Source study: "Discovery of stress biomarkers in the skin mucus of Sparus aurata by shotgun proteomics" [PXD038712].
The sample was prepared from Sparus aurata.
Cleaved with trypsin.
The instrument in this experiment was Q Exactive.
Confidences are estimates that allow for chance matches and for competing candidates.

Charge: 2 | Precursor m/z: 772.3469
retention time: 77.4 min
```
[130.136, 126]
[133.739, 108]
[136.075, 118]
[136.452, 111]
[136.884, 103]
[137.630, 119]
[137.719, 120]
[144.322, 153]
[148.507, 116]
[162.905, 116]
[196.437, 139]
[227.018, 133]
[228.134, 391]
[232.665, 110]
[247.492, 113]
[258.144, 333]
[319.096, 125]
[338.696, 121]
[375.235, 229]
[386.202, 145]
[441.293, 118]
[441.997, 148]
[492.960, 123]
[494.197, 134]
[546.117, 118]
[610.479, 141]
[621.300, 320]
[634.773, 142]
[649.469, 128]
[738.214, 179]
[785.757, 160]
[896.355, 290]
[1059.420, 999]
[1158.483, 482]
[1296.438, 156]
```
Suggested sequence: SAVQVYC[Carbamidomethyl]DMDSLR
Estimated confidence: near certain
Modifications: carbamidomethylation on C7
Formula: C63H102N18O23S2
Monoisotopic mass: 1542.6807 Da
Explained intensity: 52%
Measured neutral mass: 1542.679 Da
Assignments: 136.075 = Y immonium, 228.134 = int. VQ, 258.144 = b3, 375.235 = y3, 386.202 = b4, 621.300 = y5, 634.773 = y10-H2O(2+), 896.355 = y7, 1059.420 = y8, 1158.483 = y9